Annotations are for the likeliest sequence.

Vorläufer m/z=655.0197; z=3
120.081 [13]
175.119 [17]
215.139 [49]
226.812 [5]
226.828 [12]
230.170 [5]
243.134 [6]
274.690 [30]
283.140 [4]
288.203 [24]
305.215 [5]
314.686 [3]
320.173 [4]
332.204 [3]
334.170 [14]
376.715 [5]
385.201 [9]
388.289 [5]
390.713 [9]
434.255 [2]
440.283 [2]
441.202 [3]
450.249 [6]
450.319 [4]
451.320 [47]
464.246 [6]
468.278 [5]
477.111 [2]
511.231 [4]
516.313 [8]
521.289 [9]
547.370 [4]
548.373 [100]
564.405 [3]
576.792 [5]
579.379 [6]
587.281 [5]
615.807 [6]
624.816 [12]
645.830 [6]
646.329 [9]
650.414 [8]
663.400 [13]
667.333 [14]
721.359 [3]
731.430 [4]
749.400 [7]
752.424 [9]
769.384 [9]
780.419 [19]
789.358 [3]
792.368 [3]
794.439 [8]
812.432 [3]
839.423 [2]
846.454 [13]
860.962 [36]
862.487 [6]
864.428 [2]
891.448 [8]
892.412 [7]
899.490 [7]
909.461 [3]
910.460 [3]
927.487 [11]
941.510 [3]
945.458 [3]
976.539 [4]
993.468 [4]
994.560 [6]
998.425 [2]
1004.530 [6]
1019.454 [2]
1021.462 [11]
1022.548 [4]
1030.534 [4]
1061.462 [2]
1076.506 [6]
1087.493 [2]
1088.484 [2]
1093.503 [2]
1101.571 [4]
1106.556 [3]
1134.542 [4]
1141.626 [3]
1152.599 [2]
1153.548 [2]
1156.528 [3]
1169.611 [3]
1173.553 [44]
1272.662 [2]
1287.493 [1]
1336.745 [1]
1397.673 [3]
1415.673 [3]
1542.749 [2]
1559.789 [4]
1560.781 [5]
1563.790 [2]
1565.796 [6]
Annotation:
mz,ion
120.081,immonium F
215.139,a2
243.134,b2
274.690,y2^2
283.140,int PGQ
305.215,cleaved tag
332.204,y3^2
385.201,int PMR
451.320,y1
548.373,y2
576.792,b10-NH3^2
663.400,y3
667.333,int PMRPGQ
794.439,y4
812.432,y11^2
860.962,y12^2
891.448,b8-H2O
909.461,b8
910.460,b8 iso1
941.510,y5
1004.530,b9-H2O
1022.548,b9
1141.626,a10
1169.611,b10
1397.673,b12-H2O
1415.673,b12
Rank 1: EIPMRPGQLFMDPK(tmtpro), 0.99
Calculated monoisotopic mass: 1962.0392 Da
Mass error: -1.0 ppm
Matched intensity: 46%
Bonds covered: 8 of 13
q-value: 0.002

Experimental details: The proteins underwent trypsin digestion. Measured on Orbitrap Fusion Lumos.